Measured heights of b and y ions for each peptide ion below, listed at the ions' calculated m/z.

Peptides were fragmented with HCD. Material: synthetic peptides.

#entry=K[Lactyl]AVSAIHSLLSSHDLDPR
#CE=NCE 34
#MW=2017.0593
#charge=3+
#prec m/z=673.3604
Ion m/z  rel_int  ion
175.119  0.114  y1
272.172  1.000  y2
371.229  0.128  b3
390.224  0.007  b7²⁺
433.740  0.014  b8²⁺
458.261  0.023  b4
490.282  0.015  b9²⁺
500.283  0.012  y4
529.298  0.021  b5
615.310  0.026  y5
620.320  0.004  y11²⁺
642.382  0.013  b6
688.849  0.016  y12²⁺
752.369  0.012  y6
759.899  0.030  b14²⁺
779.441  0.025  b7
816.441  0.007  b15²⁺
824.426  0.018  y15²⁺
839.401  0.014  y7
866.473  0.018  b8
873.955  0.098  b16²⁺
873.960  0.098  y16²⁺
909.479  0.013  y17²⁺
926.433  0.051  y8
979.557  0.023  b9
1039.517  0.031  y9
1092.641  0.018  b10
1152.601  0.014  y10
1179.673  0.007  b11
1239.633  0.037  y11
1376.692  0.098  y12
$$$$

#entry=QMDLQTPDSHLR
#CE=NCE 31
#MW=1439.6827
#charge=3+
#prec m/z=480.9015
Ion m/z  rel_int  ion
175.119  0.406  y1
213.135  0.105  y3²⁺
256.651  0.147  y4²⁺
288.203  0.126  y2
314.164  0.197  y5²⁺
362.690  0.707  y6²⁺
375.133  0.096  b3
413.214  0.327  y7²⁺
477.244  0.043  y8²⁺
488.217  0.164  b4
512.294  0.445  y4
591.299  0.094  y10²⁺
627.321  0.357  y5
724.374  1.000  y6
825.421  0.201  y7
953.480  0.037  y8
$$$$

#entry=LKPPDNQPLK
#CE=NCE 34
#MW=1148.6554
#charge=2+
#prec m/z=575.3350
Ion m/z  rel_int  ion
147.113  0.106  y1
242.186  0.087  b2
260.197  0.014  y2
339.239  0.020  b3
357.250  0.066  y3
406.219  0.118  y7²⁺
454.745  1.000  y8²⁺
485.308  0.009  y4
502.282  0.012  b9²⁺
518.793  0.009  y9²⁺
599.351  0.049  y5
714.378  0.043  y6
811.431  0.352  y7
890.473  0.161  b8
908.484  0.742  y8
$$$$

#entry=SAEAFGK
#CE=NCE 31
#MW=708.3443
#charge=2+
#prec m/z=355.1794
Ion m/z  rel_int  ion
147.113  0.240  y1
159.076  0.758  b2
204.134  0.474  y2
211.624  0.006  y4²⁺
288.119  0.069  b3
311.663  0.025  y6²⁺
351.203  0.395  y3
359.156  0.014  b4
422.240  0.444  y4
506.225  0.002  b5
551.282  1.000  y5
563.246  0.003  b6
622.320  0.241  y6
$$$$

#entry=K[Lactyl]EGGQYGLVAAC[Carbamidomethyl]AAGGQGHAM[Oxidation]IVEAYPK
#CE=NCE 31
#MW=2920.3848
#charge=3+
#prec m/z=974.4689
Ion m/z  rel_int  ion
147.113  0.174  y1
244.166  1.000  y2
304.158  0.007  y5²⁺
330.166  0.328  b2
387.187  0.211  b3
407.229  0.122  y3
444.209  0.064  b4
478.266  0.156  y4
538.275  0.068  b10²⁺
572.267  0.189  b5
587.800  0.033  y10²⁺
607.309  0.263  y5
680.340  0.009  y12²⁺
706.377  0.016  y6
735.331  0.076  b6
737.361  0.014  y14²⁺
772.880  0.064  y15²⁺
792.352  0.056  b7
808.398  0.079  y16²⁺
819.461  0.021  y7
905.436  0.262  b8
942.937  0.202  b19²⁺
959.451  0.014  y19²⁺
1004.505  0.085  b9
1037.534  0.049  y9
1075.542  0.067  b10
1094.038  0.063  y22²⁺
1146.579  0.034  b11
1231.614  0.035  y11
1306.610  0.028  b12
1416.694  0.022  y13
1473.715  0.004  y14
1544.753  0.033  y15
$$$$

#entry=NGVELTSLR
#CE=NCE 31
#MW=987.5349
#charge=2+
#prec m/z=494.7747
Ion m/z  rel_int  ion
172.072  0.045  b2
175.119  0.468  y1
238.645  0.012  y4²⁺
271.140  0.028  b3
288.203  0.100  y2
295.187  0.043  y5²⁺
359.708  0.011  y6²⁺
375.235  0.221  y3
409.243  0.038  y7²⁺
476.283  0.668  y4
589.367  0.720  y5
701.346  0.036  b7
718.409  1.000  y6
817.478  0.086  y7
874.499  0.082  y8
$$$$

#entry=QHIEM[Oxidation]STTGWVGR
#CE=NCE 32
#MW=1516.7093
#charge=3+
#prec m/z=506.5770
Ion m/z  rel_int  ion
166.108  0.029  y3²⁺
175.119  0.436  y1
232.140  0.276  y2
254.629  0.038  b4²⁺
259.148  0.063  y4²⁺
266.125  0.134  b2
328.147  0.131  b5²⁺
331.209  0.478  y3
338.182  0.006  y6²⁺
371.663  0.020  b6²⁺
379.209  0.102  b3
501.221  0.023  b9²⁺
508.251  0.148  b4
517.288  0.521  y4
570.261  0.009  y10²⁺
574.310  1.000  y5
655.287  0.095  b5
672.306  0.009  b12²⁺
675.357  0.892  y6
742.319  0.048  b6
776.405  0.217  y7
843.367  0.045  b7
863.437  0.061  y8
944.414  0.011  b8
1010.472  0.016  y9
1187.515  0.023  b10
$$$$

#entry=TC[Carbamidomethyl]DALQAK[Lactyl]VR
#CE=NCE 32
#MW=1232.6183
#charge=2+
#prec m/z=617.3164
Ion m/z  rel_int  ion
175.119  0.287  y1
274.187  0.158  y2
337.203  0.007  y5²⁺
393.745  0.007  y6²⁺
474.303  0.210  y3
480.726  0.011  b8²⁺
486.777  0.003  y8²⁺
545.341  0.581  y4
561.234  0.002  b5
673.399  0.934  y5
786.483  0.563  y6
857.520  0.438  y7
960.445  0.002  b8
972.547  1.000  y8
1132.578  0.001  y9
$$$$

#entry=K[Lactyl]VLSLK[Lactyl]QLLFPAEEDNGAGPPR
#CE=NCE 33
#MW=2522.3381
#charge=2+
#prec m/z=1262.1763
Ion m/z  rel_int  ion
175.119  0.049  y1
272.172  0.015  y2
300.192  0.191  b2
369.224  0.049  y3
413.276  0.114  b3
426.246  0.073  y4
497.283  0.020  y5
500.308  0.071  b4
554.305  0.043  y6
613.392  0.044  b5
668.347  0.240  y7
783.374  0.046  y8
813.508  0.031  b6
912.417  0.067  y9
941.567  0.039  b7
1041.460  0.037  y10
1054.651  0.040  b8
1112.497  0.042  y11
1209.549  1.000  y12
1356.618  0.381  y13
1469.702  0.240  y14
1582.786  0.142  y15
1710.845  0.091  y16
1910.961  0.058  y17
$$$$

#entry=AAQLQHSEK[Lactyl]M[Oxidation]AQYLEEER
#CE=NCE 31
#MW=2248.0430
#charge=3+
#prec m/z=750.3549
Ion m/z  rel_int  ion
136.074  0.191  Y immonium
143.081  0.297  b2
175.119  0.281  y1
217.106  0.004  y3²⁺
271.140  0.373  b3
304.162  0.263  y2
338.169  0.059  y5²⁺
368.690  0.008  b7²⁺
384.224  0.073  b4
433.204  0.253  y3
512.283  0.027  b5
519.249  0.020  y8²⁺
533.270  0.181  b9²⁺
562.247  0.549  y4
606.788  0.319  b10²⁺
642.306  0.131  b11²⁺
649.342  0.129  b6
675.331  0.688  y5
692.824  0.029  y10²⁺
706.335  0.098  b12²⁺
736.374  0.083  b7
787.867  0.036  b13²⁺
838.394  1.000  y6
865.416  0.191  b8
869.391  0.086  y13²⁺
933.420  0.016  y14²⁺
966.453  0.328  y7
989.962  0.068  y15²⁺
1037.490  0.317  y8
1037.973  0.009  b17²⁺
1053.992  0.036  y16²⁺
1065.532  0.309  b9
1184.525  0.079  y9
1212.568  0.071  b10
1283.605  0.057  b11
1384.641  0.009  y10
1411.663  0.052  b12
1513.684  0.010  y11
1600.716  0.008  y12
1737.775  0.004  y13
$$$$

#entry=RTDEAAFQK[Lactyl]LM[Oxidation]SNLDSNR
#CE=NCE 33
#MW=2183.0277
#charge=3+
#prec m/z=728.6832
Ion m/z  rel_int  ion
175.119  0.234  y1
287.135  0.012  b5²⁺
289.162  0.071  y2
322.654  0.024  b6²⁺
373.183  0.102  b3
376.194  0.514  y3
396.188  0.034  b7²⁺
476.711  0.018  y8²⁺
491.221  0.372  y4
502.226  0.128  b4
533.253  0.019  y9²⁺
560.275  0.613  b9²⁺
573.263  0.204  b5
604.305  0.289  y5
616.817  0.027  b10²⁺
633.311  0.040  y10²⁺
644.300  0.830  b6
718.348  0.296  y6
791.368  0.490  b7
805.380  1.000  y7
806.393  0.368  y13²⁺
919.427  0.935  b8
952.415  0.704  y8
1065.499  0.414  y9
1119.543  0.602  b9
1232.627  0.186  b10
1265.615  0.104  y10
1379.662  0.022  b11
1393.674  0.024  y11
$$$$

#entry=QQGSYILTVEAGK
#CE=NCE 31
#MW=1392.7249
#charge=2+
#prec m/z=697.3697
Ion m/z  rel_int  ion
147.113  1.000  y1
204.134  0.253  y2
257.124  0.211  b2
275.171  0.259  y3
404.214  0.140  y4
503.282  0.097  y5
564.241  0.031  b5
569.311  0.158  y11²⁺
604.330  0.222  y6
633.340  0.135  y12²⁺
677.325  0.106  b6
717.414  0.350  y7
830.498  0.296  y8
993.562  0.202  y9
1080.594  0.009  y10
1119.568  0.061  b10
1137.615  0.111  y11
1190.605  0.016  b11
1265.674  0.011  y12
$$$$

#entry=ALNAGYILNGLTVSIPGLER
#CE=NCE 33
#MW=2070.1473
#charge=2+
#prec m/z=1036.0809
Ion m/z  rel_int  ion
175.119  0.239  y1
185.128  0.106  b2
299.171  0.214  b3
304.162  0.038  y2
370.208  0.080  b4
417.246  0.014  y3
427.230  0.077  b5
474.267  0.033  y4
571.320  1.000  y5
590.293  0.183  b6
684.404  0.114  y6
703.377  0.072  b7
771.436  0.303  y7
816.461  0.030  b8
870.504  0.124  y8
971.552  0.260  y9
1084.636  0.135  y10
1141.658  0.633  y11
$$$$